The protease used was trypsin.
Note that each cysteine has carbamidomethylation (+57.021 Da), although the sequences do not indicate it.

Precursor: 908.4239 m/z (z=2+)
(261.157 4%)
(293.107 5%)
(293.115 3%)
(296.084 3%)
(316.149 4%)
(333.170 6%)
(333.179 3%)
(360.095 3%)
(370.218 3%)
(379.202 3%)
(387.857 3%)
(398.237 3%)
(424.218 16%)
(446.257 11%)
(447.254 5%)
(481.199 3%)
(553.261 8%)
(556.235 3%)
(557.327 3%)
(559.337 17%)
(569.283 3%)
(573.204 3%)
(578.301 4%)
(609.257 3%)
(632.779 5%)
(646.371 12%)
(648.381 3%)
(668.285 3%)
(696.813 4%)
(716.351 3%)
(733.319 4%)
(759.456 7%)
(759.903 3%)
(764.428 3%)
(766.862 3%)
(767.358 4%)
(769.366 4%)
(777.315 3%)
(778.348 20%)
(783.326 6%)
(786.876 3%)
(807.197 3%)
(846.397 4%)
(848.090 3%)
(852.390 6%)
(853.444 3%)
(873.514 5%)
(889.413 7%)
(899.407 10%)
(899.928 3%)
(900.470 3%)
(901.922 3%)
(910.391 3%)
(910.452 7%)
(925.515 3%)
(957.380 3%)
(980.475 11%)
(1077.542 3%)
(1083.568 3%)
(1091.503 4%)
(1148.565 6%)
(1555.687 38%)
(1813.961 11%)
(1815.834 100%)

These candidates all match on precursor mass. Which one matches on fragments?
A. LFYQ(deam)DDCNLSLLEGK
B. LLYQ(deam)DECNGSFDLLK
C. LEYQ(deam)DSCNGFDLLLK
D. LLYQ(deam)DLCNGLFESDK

A = LFYQ(deam)DDCNLSLLEGK. Ion matches (b and y): 15 for A, 0 for B, 0 for C and 0 for D.

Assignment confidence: almost certain
Fragment annotation:
333.179,y3
446.257,y4
559.337,y5
646.371,y6
759.456,y7
873.514,y8
1148.565,y10
696.813,y12++
1555.687,y13
778.348,y13++
261.157,b2
424.218,b3
553.261,b4
668.285,b5
783.326,b6
316.149,y3-NH3
899.407,precursor-H2O++
1815.834,precursor